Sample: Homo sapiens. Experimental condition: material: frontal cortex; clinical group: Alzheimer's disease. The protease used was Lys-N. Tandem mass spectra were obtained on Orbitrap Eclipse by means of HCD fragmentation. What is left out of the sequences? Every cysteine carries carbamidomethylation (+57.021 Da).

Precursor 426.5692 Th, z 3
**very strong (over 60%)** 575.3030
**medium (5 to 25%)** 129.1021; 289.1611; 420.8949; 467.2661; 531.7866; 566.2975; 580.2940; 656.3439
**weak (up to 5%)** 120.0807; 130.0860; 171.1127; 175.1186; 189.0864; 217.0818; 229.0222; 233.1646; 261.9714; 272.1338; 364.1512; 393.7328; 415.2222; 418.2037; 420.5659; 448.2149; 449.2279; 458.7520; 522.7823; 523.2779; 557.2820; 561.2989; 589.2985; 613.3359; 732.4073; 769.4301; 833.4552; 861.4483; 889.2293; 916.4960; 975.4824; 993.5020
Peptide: KSEFLVRENR (very high, 99%)
Elemental formula: C55H92N18O17; Theoretical neutral mass: 1276.6888 Da; Mass error: -2.4 ppm; Matched intensity: 80%; Measured neutral mass: 1276.686 Da; Residues whose order the peaks leave open: L5-R7
Assignments: 120.0807: imm F | 175.1186: y1 | 189.0864: internal SE-CO | 217.0818: internal SE | 272.1338: y2-NH3 | 289.1611: y2 | 364.1512: internal SEF | 393.7328: y6^2 | 418.2037: y3 | 420.5659: prec-H2O^3 | 420.8949: prec-NH3^3 | 458.7520: y7-NH3^2 | 467.2661: y7^2 | 522.7823: y8-H2O^2 | 523.2779: y8-NH3^2 | 531.7866: y8^2 | 557.2820: y4-NH3 | 566.2975: y9-H2O^2 | 575.3030: y9^2 | 656.3439: y5-NH3 | 769.4301: y6-NH3 | 916.4960: y7-NH3